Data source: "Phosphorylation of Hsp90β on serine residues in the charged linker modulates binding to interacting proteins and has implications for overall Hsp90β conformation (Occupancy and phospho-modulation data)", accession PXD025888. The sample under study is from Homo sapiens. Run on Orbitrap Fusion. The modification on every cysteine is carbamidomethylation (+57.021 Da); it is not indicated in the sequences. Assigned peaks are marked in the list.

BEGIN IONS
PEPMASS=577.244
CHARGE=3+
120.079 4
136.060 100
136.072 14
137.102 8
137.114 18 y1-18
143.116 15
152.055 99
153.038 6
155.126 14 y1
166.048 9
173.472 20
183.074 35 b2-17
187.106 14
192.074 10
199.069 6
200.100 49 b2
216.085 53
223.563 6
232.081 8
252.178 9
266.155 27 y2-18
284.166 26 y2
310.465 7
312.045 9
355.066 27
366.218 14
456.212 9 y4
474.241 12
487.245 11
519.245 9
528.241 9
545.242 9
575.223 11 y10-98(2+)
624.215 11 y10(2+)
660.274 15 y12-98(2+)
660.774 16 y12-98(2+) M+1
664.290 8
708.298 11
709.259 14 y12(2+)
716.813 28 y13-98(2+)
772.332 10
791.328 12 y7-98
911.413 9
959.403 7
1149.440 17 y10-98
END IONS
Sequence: AQLGINEDHS[Phospho]EGDEK[Label:13C(6)15N(2)] - 99%
PTMs: phosphorylation on S10 and a heavy SILAC label on K15 | Chemical formula: C60[13C]6H105N18[15N]2O32P | Matched intensity: 36% | From protein: Cytospin-A (SPECC1L, Q69YQ0) | Neutral mass: 1728.710 Da